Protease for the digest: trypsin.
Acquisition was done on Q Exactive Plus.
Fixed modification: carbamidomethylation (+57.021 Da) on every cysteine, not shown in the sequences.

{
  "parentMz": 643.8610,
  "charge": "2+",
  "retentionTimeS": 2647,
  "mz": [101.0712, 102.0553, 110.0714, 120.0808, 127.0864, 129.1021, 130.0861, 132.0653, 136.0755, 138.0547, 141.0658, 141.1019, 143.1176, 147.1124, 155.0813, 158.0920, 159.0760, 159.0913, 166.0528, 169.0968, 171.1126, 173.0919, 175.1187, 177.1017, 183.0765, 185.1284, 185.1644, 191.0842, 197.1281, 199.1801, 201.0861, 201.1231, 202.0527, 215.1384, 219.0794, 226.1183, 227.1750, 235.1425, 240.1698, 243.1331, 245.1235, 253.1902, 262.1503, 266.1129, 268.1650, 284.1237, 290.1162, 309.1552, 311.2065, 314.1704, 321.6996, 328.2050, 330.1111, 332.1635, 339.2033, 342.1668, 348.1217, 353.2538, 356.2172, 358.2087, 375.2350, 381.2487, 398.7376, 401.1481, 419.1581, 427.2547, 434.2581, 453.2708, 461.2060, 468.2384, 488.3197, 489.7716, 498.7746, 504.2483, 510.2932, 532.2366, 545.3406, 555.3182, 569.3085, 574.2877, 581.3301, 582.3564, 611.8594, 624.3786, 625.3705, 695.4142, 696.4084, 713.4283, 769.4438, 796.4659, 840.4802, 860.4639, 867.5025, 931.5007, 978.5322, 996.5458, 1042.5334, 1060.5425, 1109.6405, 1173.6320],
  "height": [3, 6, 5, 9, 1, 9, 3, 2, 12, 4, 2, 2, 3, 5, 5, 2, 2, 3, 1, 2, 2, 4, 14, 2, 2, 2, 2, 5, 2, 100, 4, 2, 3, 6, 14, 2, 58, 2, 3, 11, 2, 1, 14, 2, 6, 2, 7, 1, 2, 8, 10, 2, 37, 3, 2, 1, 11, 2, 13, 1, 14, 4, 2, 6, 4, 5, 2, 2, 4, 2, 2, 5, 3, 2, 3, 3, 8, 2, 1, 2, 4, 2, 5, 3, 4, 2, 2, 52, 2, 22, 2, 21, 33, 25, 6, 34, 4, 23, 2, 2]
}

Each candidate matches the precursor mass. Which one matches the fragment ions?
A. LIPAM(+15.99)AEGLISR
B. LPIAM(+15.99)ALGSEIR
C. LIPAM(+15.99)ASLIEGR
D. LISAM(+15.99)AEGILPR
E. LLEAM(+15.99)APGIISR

Best fit: E
b and y ions matched: 8 for A, 2 for B, 4 for C, 4 for D and 15 for E.

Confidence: firm, 99%
Fragment assignments:
| m/z | ion |
|---|---|
| 175.1187 | y1 |
| 262.1503 | y2 |
| 375.2350 | y3 |
| 488.3197 | y4 |
| 545.3406 | y5 |
| 321.6996 | y6++ |
| 713.4283 | y7 |
| 860.4639 | y8 |
| 931.5007 | y9 |
| 1060.5425 | y10 |
| 1173.6320 | y11 |
| 227.1750 | b2 |
| 356.2172 | b3 |
| 427.2547 | b4 |
| 574.2877 | b5 |
| 158.0920 | y1-NH3 |
| 245.1235 | y2-NH3 |
| 358.2087 | y3-NH3 |
| 624.3786 | y6-H2O |
| 625.3705 | y6-NH3 |
| 695.4142 | y7-H2O |
| 696.4084 | y7-NH3 |
| 796.4659 | y8-CH4SO |
| 867.5025 | y9-CH4SO |
| 996.5458 | y10-CH4SO |
| 1042.5334 | y10-H2O |
| 510.2932 | b5-CH4SO |
| 581.3301 | b6-CH4SO |
| 199.1801 | a2 |
| 611.8594 | p-CH4SO++ |
| 127.0864 | internal PG-CO |
| 141.1019 | internal AP-CO |
| 143.1176 | internal GI-CO |
| 155.0813 | internal PG |
| 169.0968 | internal AP |
| 171.1126 | internal GI |
| 173.0919 | internal EA-CO |
| 183.0765 | internal EA-H2O |
| 191.0842 | internal AM(+15.99)-CO |
| 201.0861 | internal EA |
| 201.1231 | internal IS |
| 215.1384 | internal LE-CO |
| 219.0794 | internal AM(+15.99) |
| 226.1183 | internal APG |
| 243.1331 | internal LE |
| 268.1650 | internal PGI |
| 290.1162 | internal AM(+15.99)A |
| 314.1704 | internal LEA |
| 330.1111 | internal EAM(+15.99)-H2O |
| 339.2033 | internal APGI |
| 348.1217 | internal EAM(+15.99) |
| 381.2487 | internal PGII |
| 419.1581 | internal EAM(+15.99)A |
| 461.2060 | internal LEAM(+15.99) |
| 102.0553 | immonium E |